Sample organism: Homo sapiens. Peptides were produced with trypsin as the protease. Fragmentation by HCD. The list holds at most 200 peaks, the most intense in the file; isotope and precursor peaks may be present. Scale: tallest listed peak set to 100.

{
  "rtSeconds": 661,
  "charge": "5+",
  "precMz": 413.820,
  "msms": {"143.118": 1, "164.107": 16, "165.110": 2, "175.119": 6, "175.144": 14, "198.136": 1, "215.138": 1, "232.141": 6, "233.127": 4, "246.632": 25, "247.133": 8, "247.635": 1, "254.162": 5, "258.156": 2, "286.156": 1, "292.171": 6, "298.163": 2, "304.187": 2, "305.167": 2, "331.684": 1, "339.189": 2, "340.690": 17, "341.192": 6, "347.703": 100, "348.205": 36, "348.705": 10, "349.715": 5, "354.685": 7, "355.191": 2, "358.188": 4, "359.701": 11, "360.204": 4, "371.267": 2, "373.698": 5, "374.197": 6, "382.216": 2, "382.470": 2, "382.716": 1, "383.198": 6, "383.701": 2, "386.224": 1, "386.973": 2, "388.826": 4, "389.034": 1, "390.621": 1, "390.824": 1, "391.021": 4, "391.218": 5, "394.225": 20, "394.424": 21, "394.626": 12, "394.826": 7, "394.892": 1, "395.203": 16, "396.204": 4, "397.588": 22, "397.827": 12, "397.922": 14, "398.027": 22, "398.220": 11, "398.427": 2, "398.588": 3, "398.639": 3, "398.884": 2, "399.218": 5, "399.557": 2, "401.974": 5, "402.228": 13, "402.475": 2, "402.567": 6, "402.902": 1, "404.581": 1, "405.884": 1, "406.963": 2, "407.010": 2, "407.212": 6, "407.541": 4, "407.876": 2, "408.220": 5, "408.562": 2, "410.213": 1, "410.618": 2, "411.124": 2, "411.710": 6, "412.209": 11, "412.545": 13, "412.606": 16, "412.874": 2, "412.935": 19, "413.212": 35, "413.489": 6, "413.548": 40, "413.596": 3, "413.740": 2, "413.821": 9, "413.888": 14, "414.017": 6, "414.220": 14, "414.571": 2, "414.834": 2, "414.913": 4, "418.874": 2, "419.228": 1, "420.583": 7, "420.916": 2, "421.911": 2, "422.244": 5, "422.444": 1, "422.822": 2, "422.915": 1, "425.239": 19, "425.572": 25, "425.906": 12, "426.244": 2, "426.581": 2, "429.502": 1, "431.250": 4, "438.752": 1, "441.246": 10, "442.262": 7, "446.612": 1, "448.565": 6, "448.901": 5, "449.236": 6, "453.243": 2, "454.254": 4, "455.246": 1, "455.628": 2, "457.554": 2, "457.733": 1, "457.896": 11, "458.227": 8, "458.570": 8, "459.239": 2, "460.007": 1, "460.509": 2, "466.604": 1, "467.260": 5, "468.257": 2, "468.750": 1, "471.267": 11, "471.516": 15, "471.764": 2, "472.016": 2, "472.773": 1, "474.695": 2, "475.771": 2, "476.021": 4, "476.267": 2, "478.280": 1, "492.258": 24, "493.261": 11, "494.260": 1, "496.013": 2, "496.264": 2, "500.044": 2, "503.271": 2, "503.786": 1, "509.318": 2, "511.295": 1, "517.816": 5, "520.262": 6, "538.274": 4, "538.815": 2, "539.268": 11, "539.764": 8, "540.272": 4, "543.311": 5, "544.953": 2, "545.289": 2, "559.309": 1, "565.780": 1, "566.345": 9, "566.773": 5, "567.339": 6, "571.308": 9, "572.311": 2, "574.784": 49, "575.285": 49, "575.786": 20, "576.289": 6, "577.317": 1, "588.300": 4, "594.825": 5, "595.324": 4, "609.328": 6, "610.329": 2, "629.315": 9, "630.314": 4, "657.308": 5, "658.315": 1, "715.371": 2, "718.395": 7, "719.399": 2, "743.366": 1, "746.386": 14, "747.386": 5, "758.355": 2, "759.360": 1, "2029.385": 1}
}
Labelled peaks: 175.12 y1, 232.14 y2, 246.63 y4^2, 247.13 y4^2 iso1, 247.64 y4^2 iso2, 395.20 y3, 396.20 y3 iso1, 413.82 p^5, 422.24 b8-NH3^2, 457.73 y7^2, 492.26 y4, 493.26 y4 iso1, 494.26 y4 iso2, 539.27 y8^2, 565.78 y9-H2O^2, 574.78 y9^2, 575.29 y9^2 iso1, 575.79 y9^2 iso2, 576.29 y9^2 iso3, 629.32 y5, 630.31 y5 iso1, 758.36 y6, 759.36 y6 iso1
Top candidate: [Carbamyl]-APPARPVKGAYREHPYGR
Assignment confidence: 0.90
Chemical formula: C92H141N31O24
Calculated monoisotopic mass: 2064.0766 Da
Share of listed intensity explained: 20%
Bonds covered: 9 of 17
From protein: KH domain-containing, RNA-binding, signal transduction-associated protein 1 (KHDRBS1, Q07666)
Order not fixed by the main ion series: A1-G9